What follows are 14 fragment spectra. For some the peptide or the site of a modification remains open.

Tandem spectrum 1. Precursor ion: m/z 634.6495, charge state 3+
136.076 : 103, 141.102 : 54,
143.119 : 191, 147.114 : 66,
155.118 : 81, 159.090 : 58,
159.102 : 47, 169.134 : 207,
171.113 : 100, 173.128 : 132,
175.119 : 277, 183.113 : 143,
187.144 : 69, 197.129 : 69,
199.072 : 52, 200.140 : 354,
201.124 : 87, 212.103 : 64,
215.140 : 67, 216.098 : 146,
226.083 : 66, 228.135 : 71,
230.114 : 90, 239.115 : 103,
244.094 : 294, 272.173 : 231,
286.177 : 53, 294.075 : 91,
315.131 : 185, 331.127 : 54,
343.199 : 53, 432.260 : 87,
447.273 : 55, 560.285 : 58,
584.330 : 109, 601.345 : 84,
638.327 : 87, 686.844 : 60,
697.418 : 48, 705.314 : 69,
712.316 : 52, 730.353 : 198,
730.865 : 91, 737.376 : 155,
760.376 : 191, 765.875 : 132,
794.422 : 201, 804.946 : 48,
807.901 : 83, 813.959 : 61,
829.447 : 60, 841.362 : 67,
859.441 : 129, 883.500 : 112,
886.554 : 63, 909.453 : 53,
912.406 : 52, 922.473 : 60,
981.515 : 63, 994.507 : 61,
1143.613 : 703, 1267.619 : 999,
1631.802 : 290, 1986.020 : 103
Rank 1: NEAISQDPYWLHSGKR picked at isotope +1
Match probability: 0.99
Could also be: none
Ion assignments:
| m/z | ion |
|---|---|
| 136.076 | immonium Y |
| 159.090 | immonium W |
| 175.119 | y1 |
| 215.140 | y4-H2O++ |
| 216.098 | a2 |
| 226.083 | b2-H2O |
| 244.094 | b2 |
| 315.131 | b3 |
| 331.127 | int. SQD |
| 447.273 | y4 |
| 560.285 | int. PYWL |
| 584.330 | y5 |
| 697.418 | y6 |
| 737.376 | y12++ |
| 829.447 | y14++ |
| 883.500 | y7 |
| 1143.613 | y9 |

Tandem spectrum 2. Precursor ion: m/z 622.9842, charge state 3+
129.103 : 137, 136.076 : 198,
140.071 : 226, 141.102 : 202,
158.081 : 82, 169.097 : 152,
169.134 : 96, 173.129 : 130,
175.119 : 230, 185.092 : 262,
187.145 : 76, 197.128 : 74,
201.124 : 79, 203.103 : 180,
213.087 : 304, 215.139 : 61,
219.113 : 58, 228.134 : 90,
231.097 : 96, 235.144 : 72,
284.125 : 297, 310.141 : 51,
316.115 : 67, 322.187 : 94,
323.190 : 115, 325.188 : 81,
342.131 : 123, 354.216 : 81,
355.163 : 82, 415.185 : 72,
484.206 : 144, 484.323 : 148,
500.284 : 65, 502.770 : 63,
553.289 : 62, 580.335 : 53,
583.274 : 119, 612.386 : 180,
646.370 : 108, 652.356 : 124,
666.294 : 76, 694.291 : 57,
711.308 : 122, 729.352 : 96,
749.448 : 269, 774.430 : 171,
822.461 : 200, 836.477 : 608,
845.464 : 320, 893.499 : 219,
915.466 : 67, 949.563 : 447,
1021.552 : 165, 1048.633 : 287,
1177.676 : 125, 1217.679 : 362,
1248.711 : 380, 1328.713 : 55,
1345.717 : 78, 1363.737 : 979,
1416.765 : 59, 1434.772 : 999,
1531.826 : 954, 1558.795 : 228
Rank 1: ANTDTFDVKISGNK(+43.01)WK
Match probability: 0.25
Could also be: ANTDTFDVKISGNKWK(+43.01) - 0.10
Ion assignments, taking the likeliest candidate:
| m/z | ion |
|---|---|
| 129.103 | y1-H2O |
| 553.289 | b10++ |
| 1217.679 | y10 |

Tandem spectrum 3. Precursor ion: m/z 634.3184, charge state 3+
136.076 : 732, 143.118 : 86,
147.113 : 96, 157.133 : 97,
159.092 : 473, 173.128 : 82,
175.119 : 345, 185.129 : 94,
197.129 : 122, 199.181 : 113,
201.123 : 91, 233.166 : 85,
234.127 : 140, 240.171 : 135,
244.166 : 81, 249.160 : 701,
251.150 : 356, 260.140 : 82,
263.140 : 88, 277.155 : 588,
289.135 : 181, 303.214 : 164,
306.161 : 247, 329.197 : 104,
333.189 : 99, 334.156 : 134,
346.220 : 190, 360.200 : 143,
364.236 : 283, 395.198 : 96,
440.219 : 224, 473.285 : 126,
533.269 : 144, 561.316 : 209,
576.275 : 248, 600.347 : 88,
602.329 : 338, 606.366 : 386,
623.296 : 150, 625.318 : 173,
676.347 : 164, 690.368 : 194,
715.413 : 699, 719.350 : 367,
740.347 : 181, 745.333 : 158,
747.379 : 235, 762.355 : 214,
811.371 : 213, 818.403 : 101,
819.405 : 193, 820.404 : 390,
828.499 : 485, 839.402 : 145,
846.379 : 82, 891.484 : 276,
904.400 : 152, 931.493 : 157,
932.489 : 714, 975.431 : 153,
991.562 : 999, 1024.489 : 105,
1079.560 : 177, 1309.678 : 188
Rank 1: not identified

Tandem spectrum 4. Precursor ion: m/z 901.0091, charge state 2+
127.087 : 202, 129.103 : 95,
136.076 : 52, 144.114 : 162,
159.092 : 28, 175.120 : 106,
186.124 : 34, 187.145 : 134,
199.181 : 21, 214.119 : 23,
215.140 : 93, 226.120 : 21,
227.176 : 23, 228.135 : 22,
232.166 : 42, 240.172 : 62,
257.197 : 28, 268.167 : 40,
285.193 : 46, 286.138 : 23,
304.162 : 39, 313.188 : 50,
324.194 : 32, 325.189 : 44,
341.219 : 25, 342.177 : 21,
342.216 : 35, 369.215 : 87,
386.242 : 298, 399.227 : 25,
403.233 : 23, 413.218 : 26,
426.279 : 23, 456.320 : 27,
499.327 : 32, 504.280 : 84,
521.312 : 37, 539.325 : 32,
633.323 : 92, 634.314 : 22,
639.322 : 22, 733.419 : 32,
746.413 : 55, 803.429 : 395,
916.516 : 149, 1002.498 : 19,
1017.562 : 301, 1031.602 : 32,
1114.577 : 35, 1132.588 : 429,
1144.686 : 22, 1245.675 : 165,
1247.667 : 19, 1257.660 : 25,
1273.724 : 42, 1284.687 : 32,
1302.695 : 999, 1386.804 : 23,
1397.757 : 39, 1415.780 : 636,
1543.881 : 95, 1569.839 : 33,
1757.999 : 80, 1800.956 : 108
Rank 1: TLK(+43.01)LGLDTLGIETVER
Match probability: 0.90
Could also be: none
Ion assignments:
| m/z | ion |
|---|---|
| 175.120 | y1 |
| 187.145 | a2 |
| 215.140 | b2 |
| 257.197 | int. LK(+43.01)-CO |
| 285.193 | int. LK(+43.01) |
| 286.138 | int. GLD |
| 304.162 | y2 |
| 342.216 | int. K(+43.01)LG |
| 369.215 | b3-NH3 |
| 386.242 | b3 |
| 399.227 | int. LGLD |
| 403.233 | y3 |
| 499.327 | b4 |
| 504.280 | y4 |
| 539.325 | b5-NH3 |
| 633.323 | y5 |
| 746.413 | y6 |
| 803.429 | y7 |
| 916.516 | y8 |
| 1017.562 | y9 |
| 1114.577 | y10-H2O |
| 1132.588 | y10 |
| 1245.675 | y11 |
| 1284.687 | y12-H2O |
| 1302.695 | y12 |
| 1415.780 | y13 |

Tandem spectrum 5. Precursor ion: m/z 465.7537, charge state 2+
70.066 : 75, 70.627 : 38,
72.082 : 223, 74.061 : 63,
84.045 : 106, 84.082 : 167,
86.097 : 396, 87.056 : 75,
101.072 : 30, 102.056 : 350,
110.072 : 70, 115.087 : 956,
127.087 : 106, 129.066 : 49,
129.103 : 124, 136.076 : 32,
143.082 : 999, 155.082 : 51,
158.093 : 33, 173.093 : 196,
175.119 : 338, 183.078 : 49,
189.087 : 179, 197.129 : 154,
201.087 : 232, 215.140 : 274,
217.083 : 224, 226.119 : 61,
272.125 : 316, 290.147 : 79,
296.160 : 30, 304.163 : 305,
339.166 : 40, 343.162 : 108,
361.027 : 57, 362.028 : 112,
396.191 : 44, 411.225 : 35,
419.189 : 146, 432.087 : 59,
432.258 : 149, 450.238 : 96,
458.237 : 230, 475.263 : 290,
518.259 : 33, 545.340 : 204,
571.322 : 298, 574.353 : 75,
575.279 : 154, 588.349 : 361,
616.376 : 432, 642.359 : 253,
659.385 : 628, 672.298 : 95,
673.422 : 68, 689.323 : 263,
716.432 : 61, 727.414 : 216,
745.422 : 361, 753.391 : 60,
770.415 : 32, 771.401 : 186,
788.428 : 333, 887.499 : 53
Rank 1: AAEALK(+43.01)ER
Match probability: 0.90
Could also be: none
Ion assignments:
| m/z | ion |
|---|---|
| 84.045 | immonium E-H2O |
| 86.097 | immonium L/I |
| 102.056 | immonium E |
| 115.087 | a2 |
| 143.082 | b2 |
| 158.093 | y1-NH3 |
| 173.093 | int. AE-CO |
| 175.119 | y1 |
| 183.078 | int. AE-H2O |
| 201.087 | int. AE |
| 272.125 | b3 |
| 304.163 | y2 |
| 343.162 | b4 |
| 458.237 | y3-NH3 |
| 475.263 | y3 |
| 571.322 | y4-NH3 |
| 588.349 | y4 |
| 642.359 | y5-NH3 |
| 659.385 | y5 |
| 770.415 | y6-H2O |
| 771.401 | y6-NH3 |
| 788.428 | y6 |

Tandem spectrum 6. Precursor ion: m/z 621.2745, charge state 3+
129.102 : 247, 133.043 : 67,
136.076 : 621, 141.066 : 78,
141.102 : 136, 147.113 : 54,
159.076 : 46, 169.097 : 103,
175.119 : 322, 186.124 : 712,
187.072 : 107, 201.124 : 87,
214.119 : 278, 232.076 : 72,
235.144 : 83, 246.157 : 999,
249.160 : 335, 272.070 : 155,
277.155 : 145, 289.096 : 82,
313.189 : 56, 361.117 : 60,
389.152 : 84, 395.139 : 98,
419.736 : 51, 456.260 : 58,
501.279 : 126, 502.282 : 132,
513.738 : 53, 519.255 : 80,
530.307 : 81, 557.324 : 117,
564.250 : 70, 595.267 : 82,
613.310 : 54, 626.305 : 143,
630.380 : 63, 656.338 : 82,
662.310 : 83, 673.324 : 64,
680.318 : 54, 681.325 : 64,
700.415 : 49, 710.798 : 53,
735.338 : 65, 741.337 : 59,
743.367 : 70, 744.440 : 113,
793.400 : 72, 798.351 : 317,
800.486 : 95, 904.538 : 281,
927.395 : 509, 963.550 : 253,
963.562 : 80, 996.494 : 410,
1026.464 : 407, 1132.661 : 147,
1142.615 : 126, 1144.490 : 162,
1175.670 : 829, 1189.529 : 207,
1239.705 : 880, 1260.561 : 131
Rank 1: NVVEC(+57.02)AYVEGDGEH(+57.02)AR
Match probability: 0.60
Could also be: NVVEC(+57.02)AYVEGDGE(+57.02)HAR - 0.15
Ion assignments, taking the likeliest candidate:
| m/z | ion |
|---|---|
| 133.043 | immonium C(cam) |
| 136.076 | immonium Y |
| 159.076 | int. EG-CO |
| 175.119 | y1 |
| 186.124 | a2 |
| 187.072 | int. EG |
| 214.119 | b2 |
| 232.076 | int. C(+57.02)A |
| 246.157 | y2 |
| 313.189 | b3 |
| 361.117 | int. EC(+57.02)A |
| 389.152 | int. VEC(+57.02) |
| 395.139 | int. C(+57.02)AY |
| 513.738 | y9++ |
| 595.267 | y10++ |
| 626.305 | y5 |
| 710.798 | y12++ |
| 741.337 | y6 |
| 798.351 | y7 |
| 927.395 | y8 |
| 1026.464 | y9 |
| 1189.529 | y10 |
| 1260.561 | y11 |

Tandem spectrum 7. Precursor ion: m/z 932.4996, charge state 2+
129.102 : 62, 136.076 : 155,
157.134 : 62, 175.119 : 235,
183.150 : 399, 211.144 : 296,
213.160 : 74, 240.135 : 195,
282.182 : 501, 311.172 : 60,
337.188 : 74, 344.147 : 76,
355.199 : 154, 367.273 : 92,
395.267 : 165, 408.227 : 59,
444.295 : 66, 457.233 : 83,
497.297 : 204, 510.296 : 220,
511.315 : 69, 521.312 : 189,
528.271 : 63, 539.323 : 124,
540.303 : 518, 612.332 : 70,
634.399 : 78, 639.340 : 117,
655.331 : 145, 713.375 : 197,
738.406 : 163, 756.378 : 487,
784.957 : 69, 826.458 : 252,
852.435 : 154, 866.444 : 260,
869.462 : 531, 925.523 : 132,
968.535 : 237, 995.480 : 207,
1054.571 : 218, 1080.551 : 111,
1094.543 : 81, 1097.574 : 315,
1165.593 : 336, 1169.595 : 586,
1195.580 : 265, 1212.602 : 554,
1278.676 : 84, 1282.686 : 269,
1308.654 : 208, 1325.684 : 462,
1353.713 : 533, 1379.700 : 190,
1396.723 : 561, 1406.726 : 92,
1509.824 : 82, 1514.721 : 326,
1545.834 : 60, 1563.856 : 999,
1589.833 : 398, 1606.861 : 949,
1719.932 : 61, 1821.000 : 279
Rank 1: GSLPIALDEVITDGHK(+43.01)R
Match probability: 0.90
Could also be: none
Ion assignments:
| m/z | ion |
|---|---|
| 175.119 | y1 |
| 183.150 | int. LP-CO |
| 211.144 | int. LP |
| 213.160 | int. VI |
| 240.135 | b3-H2O |
| 282.182 | int. PIA |
| 337.188 | b4-H2O |
| 344.147 | int. DEV |
| 355.199 | b4 |
| 395.267 | int. LPIA |
| 457.233 | int. LDEV |
| 510.296 | int. PIALD |
| 521.312 | b6-H2O |
| 539.323 | b6 |
| 540.303 | y4 |
| 634.399 | b7-H2O |
| 639.340 | int. PIALDE |
| 655.331 | y5 |
| 756.378 | y6 |
| 852.435 | y7-NH3 |
| 869.462 | y7 |
| 968.535 | y8 |
| 1080.551 | y9-NH3 |
| 1097.574 | y9 |
| 1195.580 | y10-NH3 |
| 1212.602 | y10 |
| 1308.654 | y11-NH3 |
| 1325.684 | y11 |
| 1379.700 | y12-NH3 |
| 1396.723 | y12 |
| 1589.833 | y14-NH3 |
| 1606.861 | y14 |
| 1719.932 | y15 |

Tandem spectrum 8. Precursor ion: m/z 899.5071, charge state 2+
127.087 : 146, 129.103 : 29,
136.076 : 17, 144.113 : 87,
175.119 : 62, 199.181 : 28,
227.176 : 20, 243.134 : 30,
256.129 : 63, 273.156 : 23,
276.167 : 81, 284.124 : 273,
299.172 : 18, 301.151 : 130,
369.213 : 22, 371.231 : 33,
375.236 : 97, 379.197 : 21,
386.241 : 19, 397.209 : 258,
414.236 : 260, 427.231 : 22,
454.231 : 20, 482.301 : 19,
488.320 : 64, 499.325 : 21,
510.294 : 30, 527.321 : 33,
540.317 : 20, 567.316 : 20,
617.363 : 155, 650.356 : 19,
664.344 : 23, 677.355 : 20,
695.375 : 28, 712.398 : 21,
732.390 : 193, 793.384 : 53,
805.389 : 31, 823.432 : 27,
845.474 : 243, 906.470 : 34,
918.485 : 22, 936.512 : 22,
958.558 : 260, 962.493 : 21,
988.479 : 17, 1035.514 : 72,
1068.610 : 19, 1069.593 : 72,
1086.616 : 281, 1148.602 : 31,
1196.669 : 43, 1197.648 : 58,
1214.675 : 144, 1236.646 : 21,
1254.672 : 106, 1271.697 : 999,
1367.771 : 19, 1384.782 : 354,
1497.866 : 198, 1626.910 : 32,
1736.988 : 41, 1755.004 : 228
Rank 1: K(+43.01)ELLGQQLLDEIVTR
Match probability: 0.85
Could also be: (+43.01)-KELLGQQLLDEIVTR - 0.05
Ion assignments, taking the likeliest candidate:
| m/z | ion |
|---|---|
| 144.113 | a1 |
| 175.119 | y1 |
| 199.181 | int. LL-CO |
| 227.176 | int. LL |
| 243.134 | int. EL |
| 273.156 | a2 |
| 276.167 | y2 |
| 284.124 | b2-NH3 |
| 299.172 | int. LGQ |
| 301.151 | b2 |
| 375.236 | y3 |
| 386.241 | a3 |
| 397.209 | b3-NH3 |
| 414.236 | b3 |
| 427.231 | int. LGQQ |
| 488.320 | y4 |
| 499.325 | a4 |
| 510.294 | b4-NH3 |
| 527.321 | b4 |
| 567.316 | b5-NH3 |
| 617.363 | y5 |
| 695.375 | b6-NH3 |
| 712.398 | b6 |
| 732.390 | y6 |
| 823.432 | b7-NH3 |
| 845.474 | y7 |
| 936.512 | b8-NH3 |
| 958.558 | y8 |
| 1068.610 | y9-H2O |
| 1069.593 | y9-NH3 |
| 1086.616 | y9 |
| 1196.669 | y10-H2O |
| 1197.648 | y10-NH3 |
| 1214.675 | y10 |
| 1254.672 | y11-NH3 |
| 1271.697 | y11 |
| 1384.782 | y12 |
| 1497.866 | y13 |
| 1626.910 | y14 |

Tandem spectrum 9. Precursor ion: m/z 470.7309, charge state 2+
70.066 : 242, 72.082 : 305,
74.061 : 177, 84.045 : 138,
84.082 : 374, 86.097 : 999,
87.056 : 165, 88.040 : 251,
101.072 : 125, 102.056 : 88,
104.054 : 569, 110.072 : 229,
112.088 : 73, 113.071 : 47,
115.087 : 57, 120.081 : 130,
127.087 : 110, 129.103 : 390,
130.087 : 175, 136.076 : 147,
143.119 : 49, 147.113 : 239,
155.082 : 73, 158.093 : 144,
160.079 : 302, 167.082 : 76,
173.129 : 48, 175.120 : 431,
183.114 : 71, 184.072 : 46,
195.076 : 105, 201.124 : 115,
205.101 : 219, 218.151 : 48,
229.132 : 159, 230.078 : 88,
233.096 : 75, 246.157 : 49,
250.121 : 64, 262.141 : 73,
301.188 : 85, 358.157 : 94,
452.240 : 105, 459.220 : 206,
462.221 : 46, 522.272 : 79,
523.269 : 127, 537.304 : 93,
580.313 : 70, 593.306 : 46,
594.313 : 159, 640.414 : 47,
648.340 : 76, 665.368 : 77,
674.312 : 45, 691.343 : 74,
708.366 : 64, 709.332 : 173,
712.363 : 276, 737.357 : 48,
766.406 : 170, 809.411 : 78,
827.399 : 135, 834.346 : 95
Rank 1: MTQFK(+43.01)DK
Match probability: 0.65
Could also be: none
Ion assignments:
| m/z | ion |
|---|---|
| 74.061 | immonium T |
| 84.045 | immonium Q-NH3 |
| 84.082 | immonium K-NH3 |
| 88.040 | immonium D |
| 101.072 | immonium Q |
| 104.054 | immonium M |
| 120.081 | immonium F |
| 129.103 | y1-H2O |
| 130.087 | y1-NH3 |
| 147.113 | y1 |
| 205.101 | a2 |
| 233.096 | b2 |
| 262.141 | y2 |
| 462.221 | p-NH3++ |
| 580.313 | y4 |
| 691.343 | y5-NH3 |
| 708.366 | y5 |
| 809.411 | y6 |

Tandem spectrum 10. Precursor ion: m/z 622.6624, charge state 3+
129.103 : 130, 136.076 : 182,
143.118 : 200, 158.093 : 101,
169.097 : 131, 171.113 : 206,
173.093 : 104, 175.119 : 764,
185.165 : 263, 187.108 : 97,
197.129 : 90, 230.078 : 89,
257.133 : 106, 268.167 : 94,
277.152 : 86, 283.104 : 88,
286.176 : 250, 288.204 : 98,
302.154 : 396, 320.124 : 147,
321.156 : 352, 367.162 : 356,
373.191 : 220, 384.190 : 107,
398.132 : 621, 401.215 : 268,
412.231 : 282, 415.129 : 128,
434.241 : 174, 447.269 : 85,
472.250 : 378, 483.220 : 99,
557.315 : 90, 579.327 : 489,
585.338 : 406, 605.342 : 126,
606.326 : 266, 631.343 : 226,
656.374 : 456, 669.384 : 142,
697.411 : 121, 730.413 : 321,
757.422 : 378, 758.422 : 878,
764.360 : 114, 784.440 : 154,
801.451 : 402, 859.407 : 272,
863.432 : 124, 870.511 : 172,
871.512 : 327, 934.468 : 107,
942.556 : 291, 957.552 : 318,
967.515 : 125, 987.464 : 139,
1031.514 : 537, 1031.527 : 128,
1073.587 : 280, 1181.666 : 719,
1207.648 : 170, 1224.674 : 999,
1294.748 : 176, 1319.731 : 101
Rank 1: EGGGDILPTELSHITK(+43.01)R
Match probability: 0.40
Could also be: none
Ion assignments:
| m/z | ion |
|---|---|
| 158.093 | y1-NH3 |
| 175.119 | y1 |
| 230.078 | int. GGD |
| 283.104 | b4-H2O |
| 398.132 | b5-H2O |
| 447.269 | y3 |
| 669.384 | y11++ |
| 697.411 | y5 |
| 784.440 | y6 |
| 1207.648 | y10-NH3 |
| 1224.674 | y10 |

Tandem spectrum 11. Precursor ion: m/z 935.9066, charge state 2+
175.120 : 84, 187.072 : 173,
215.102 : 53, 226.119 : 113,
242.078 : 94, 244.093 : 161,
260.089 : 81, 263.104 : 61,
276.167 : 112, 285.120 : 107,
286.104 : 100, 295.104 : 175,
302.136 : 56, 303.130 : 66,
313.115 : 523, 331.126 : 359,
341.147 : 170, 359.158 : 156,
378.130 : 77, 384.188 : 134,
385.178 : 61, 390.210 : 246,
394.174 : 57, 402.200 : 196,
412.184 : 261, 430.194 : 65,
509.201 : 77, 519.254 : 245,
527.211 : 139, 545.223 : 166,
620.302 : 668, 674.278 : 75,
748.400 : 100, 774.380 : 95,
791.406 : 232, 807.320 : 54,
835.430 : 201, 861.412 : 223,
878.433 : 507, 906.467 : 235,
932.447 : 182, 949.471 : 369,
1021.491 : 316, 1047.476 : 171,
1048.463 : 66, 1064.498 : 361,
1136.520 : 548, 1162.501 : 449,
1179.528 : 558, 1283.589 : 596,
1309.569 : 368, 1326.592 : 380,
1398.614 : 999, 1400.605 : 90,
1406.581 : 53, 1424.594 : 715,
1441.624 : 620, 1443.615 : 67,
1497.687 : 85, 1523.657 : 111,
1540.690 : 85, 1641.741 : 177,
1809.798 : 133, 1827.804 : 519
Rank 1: ADGSVDFDDASK(+43.01)TENTR
Match probability: 0.90
Could also be: none
Ion assignments:
| m/z | ion |
|---|---|
| 175.120 | y1 |
| 187.072 | b2 |
| 215.102 | int. VD |
| 242.078 | int. DGS-H2O |
| 244.093 | b3 |
| 260.089 | int. DGS |
| 263.104 | int. DF |
| 276.167 | y2 |
| 302.136 | int. SVD |
| 303.130 | a4 |
| 313.115 | b4-H2O |
| 331.126 | b4 |
| 359.158 | int. DGSV |
| 378.130 | int. DFD |
| 390.210 | y3 |
| 402.200 | a5 |
| 412.184 | b5-H2O |
| 430.194 | b5 |
| 519.254 | y4 |
| 527.211 | b6-H2O |
| 545.223 | b6 |
| 620.302 | y5 |
| 674.278 | b7-H2O |
| 774.380 | y6-NH3 |
| 791.406 | y6 |
| 807.320 | b8 |
| 861.412 | y7-NH3 |
| 878.433 | y7 |
| 932.447 | y8-NH3 |
| 949.471 | y8 |
| 1047.476 | y9-NH3 |
| 1048.463 | y9-NH3 13C |
| 1064.498 | y9 |
| 1162.501 | y10-NH3 |
| 1179.528 | y10 |
| 1309.569 | y11-NH3 |
| 1326.592 | y11 |
| 1424.594 | y12-NH3 |
| 1441.624 | y12 |
| 1523.657 | y13-NH3 |
| 1540.690 | y13 |

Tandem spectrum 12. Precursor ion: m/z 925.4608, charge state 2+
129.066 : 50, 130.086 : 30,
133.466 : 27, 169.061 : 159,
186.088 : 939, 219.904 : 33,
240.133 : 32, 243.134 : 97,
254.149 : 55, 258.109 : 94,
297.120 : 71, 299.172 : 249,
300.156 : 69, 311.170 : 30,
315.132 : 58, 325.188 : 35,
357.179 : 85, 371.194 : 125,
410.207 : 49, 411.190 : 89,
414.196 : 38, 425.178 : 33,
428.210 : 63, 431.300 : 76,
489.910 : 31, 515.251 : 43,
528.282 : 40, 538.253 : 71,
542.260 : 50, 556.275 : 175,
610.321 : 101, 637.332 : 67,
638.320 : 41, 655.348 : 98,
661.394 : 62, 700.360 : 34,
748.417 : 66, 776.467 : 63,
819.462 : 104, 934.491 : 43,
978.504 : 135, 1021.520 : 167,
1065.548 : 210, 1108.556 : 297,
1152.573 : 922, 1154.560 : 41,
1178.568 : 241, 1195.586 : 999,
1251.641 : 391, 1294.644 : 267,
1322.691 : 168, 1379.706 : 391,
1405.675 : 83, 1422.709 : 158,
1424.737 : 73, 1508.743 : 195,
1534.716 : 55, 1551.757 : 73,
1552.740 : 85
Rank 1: GQIEGAVSSSDASTEK(+43.01)LK
Match probability: 0.85
Could also be: none
Ion assignments:
| m/z | ion |
|---|---|
| 129.066 | int. GA |
| 130.086 | y1-NH3 |
| 169.061 | b2-NH3 |
| 186.088 | b2 |
| 243.134 | int. IE |
| 258.109 | int. EGA |
| 299.172 | b3 |
| 300.156 | int. IEG |
| 357.179 | int. EGAV |
| 371.194 | int. QIE |
| 410.207 | b4-H2O |
| 411.190 | b4-NH3 |
| 428.210 | b4 |
| 431.300 | y3 |
| 528.282 | a6 |
| 556.275 | b6 |
| 637.332 | b7-H2O |
| 638.320 | b7-NH3 |
| 655.348 | b7 |
| 661.394 | y5 |
| 748.417 | y6 |
| 819.462 | y7 |
| 934.491 | y8 |
| 1021.520 | y9 |
| 1108.556 | y10 |
| 1178.568 | y11-NH3 |
| 1195.586 | y11 |
| 1294.644 | y12 |
| 1405.675 | y14-NH3 |
| 1422.709 | y14 |
| 1534.716 | y15-NH3 |
| 1551.757 | y15 |
| 1552.740 | y15 13C |

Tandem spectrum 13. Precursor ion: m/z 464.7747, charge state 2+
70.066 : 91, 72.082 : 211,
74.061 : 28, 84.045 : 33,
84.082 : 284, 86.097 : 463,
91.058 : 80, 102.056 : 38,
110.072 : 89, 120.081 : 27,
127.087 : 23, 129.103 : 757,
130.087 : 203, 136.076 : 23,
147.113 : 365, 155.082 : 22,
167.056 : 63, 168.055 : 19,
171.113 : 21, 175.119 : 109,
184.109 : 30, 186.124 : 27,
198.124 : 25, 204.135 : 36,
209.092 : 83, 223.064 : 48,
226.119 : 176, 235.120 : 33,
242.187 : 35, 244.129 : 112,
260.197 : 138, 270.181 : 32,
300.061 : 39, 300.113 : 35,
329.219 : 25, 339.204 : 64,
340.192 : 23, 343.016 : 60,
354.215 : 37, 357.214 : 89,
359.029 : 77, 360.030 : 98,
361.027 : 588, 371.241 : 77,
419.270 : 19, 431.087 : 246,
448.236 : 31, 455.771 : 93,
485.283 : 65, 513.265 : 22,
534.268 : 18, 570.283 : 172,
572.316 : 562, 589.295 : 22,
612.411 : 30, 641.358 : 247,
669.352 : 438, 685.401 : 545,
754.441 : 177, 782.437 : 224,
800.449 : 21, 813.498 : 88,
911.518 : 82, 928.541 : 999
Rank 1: C(+57.02)RPVGVLK
Match probability: 0.90
Could also be: none
Ion assignments:
| m/z | ion |
|---|---|
| 70.066 | immonium P |
| 72.082 | immonium V |
| 84.082 | immonium K-NH3 |
| 86.097 | immonium L/I |
| 129.103 | y1-H2O |
| 130.087 | y1-NH3 |
| 147.113 | y1 |
| 242.187 | y2-H2O |
| 260.197 | y2 |
| 270.181 | int. GVL |
| 300.113 | b2-NH3 |
| 455.771 | p-H2O++ |
| 513.265 | b4 |
| 570.283 | b5 |
| 612.411 | y6 |
| 641.358 | a6 |
| 669.352 | b6 |
| 754.441 | a7 |
| 782.437 | b7 |
| 928.541 | p |

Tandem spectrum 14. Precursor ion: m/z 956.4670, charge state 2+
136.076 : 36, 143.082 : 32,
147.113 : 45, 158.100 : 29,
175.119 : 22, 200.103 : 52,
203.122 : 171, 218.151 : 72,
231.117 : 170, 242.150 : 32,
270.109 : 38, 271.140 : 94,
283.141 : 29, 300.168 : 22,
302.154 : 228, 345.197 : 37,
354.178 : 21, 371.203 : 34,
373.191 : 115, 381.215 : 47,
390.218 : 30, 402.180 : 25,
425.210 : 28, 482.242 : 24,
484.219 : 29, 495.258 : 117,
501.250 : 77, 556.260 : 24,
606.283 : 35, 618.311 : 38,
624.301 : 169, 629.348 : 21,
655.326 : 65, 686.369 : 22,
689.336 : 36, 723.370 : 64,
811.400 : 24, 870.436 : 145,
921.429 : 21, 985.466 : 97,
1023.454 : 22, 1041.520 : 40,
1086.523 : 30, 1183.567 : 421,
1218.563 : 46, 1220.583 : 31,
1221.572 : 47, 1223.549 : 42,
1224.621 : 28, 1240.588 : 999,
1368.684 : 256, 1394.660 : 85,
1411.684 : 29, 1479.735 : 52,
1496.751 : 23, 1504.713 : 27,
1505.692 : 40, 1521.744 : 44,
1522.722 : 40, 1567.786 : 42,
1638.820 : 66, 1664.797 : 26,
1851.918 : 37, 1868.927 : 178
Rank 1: MVAAQK(+43.01)GPTDFVENYAK
Match probability: 0.90
Could also be: none
Ion assignments:
| m/z | ion |
|---|---|
| 136.076 | immonium Y |
| 143.082 | int. AA |
| 147.113 | y1 |
| 200.103 | int. AQ |
| 203.122 | a2 |
| 218.151 | y2 |
| 231.117 | b2 |
| 242.150 | int. VAA |
| 271.140 | int. AAQ |
| 300.168 | int. QK(+43.01) |
| 302.154 | b3 |
| 345.197 | a4 |
| 371.203 | int. AQK(+43.01) |
| 373.191 | b4 |
| 381.215 | y3 |
| 484.219 | b5-NH3 |
| 495.258 | y4 |
| 501.250 | b5 |
| 624.301 | y5 |
| 655.326 | b6-NH3 |
| 723.370 | y6 |
| 870.436 | y7 |
| 985.466 | y8 |
| 1086.523 | y9 |
| 1183.567 | y10 |
| 1240.588 | y11 |
| 1394.660 | y12-NH3 |
| 1411.684 | y12 |
| 1521.744 | y13-H2O |
| 1522.722 | y13-NH3 |
| 1664.797 | y15-NH3 |

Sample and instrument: Source species: Enterobacter cloacae. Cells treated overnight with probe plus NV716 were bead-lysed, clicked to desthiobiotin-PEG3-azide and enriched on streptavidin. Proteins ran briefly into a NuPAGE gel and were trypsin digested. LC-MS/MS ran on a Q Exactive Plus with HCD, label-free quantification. Proteins were subjected to digestion with trypsin. Which instrument? Q Exactive Plus. The software merged each recognised isotope cluster into one peak at charge 1.